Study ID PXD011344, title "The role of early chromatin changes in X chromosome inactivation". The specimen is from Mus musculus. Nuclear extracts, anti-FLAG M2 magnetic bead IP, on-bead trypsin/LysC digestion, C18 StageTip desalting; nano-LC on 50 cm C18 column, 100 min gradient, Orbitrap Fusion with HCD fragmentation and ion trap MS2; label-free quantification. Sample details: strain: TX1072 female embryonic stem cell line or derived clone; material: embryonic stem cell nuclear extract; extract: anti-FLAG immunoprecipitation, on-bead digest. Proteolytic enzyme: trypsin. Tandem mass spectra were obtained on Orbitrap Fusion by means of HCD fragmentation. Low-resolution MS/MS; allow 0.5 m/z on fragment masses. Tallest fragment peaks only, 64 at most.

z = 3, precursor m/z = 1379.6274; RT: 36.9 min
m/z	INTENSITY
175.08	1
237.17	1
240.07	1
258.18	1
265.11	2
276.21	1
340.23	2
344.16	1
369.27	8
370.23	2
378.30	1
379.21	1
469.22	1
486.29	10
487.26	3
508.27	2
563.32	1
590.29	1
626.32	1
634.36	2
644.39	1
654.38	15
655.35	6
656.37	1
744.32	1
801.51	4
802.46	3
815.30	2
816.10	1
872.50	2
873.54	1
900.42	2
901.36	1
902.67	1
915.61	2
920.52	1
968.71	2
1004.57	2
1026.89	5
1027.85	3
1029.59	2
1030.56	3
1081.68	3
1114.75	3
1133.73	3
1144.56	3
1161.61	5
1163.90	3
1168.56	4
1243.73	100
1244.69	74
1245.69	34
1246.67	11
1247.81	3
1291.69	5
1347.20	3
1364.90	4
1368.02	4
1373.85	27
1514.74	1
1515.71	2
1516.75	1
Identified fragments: 265.11 is b2; 369.27 is y3; 370.23 is y3 isotope; 900.42 is b7; 901.36 is b7 isotope; 1029.59 is b8; 1168.56 is y32^3; 1243.73 is y23^2; 1291.69 is y35^3; 1373.85 is prec-H2O^3; 1515.71 is b27-H2O^2
Proposed sequence: TYLQQHEETPASHEKEGYHQLNAGIEGCCSGIQEPPR
Assignment confidence: 90%
Chemical formula: C175H266N52O61S2 | Calculated mass: 4135.8752 Da | Mass error: -3.6 ppm | Share of listed intensity explained: 39% | Source protein: Protein Shroom2 (Shroom2, A2ALU4) | Taxon: Mus musculus | Measured neutral mass: 4135.860 Da